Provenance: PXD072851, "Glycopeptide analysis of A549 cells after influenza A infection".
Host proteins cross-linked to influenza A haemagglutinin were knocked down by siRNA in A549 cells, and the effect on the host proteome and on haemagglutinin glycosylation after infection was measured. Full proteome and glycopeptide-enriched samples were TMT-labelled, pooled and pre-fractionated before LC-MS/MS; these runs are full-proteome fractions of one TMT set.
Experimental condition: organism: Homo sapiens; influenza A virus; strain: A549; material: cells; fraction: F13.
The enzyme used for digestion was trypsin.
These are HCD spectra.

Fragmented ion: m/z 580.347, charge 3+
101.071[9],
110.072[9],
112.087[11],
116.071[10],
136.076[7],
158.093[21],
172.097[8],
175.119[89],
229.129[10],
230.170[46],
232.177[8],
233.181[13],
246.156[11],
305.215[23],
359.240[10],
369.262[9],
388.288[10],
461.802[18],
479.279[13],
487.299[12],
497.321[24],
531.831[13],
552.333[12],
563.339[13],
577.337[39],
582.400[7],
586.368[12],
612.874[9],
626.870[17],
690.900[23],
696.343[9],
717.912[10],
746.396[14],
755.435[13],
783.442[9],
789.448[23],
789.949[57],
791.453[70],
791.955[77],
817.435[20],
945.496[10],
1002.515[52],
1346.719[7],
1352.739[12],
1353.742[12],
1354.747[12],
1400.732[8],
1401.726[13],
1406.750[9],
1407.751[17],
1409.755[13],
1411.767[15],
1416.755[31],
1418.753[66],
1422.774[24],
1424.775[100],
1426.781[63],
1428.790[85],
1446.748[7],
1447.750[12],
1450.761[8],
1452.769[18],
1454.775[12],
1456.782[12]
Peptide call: [+304.2071]-K[+304.2071]GQAC[+57.0215]VQLAR (secure, 99%)
Mods: a TMTpro tag on the N-terminus, a TMTpro tag on K1 and carbamidomethylation on C5
Formula: C62[13C]14H133N19[15N]4O20S
Theoretical neutral mass: 1738.0169 Da
Bond coverage: 9 of 9
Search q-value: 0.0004
Source protein: 28S rRNA (uridine-N(3))-methyltransferase (SPOUT1, Q5T280)
Species: Homo sapiens
Precursor neutral mass: 1738.019 Da
Order taken from the database: none
Matched peaks: 101.071 = Q immonium, 112.087 = R-NH3 immonium, 158.093 = y(1)-NH3, 175.119 = y(1), 229.129 = y(2)-NH3, 246.156 = y(2), 305.215 = whole tag, 359.240 = y(3), 369.262 = b(1)^2, 461.802 = b(3)^2, 487.299 = y(4), 497.321 = b(4)^2, 577.337 = b(5)^2, 586.368 = y(5), 626.870 = b(6)^2, 690.900 = b(7)^2, 746.396 = y(6), 817.435 = y(7), 945.496 = y(8), 1002.515 = y(9)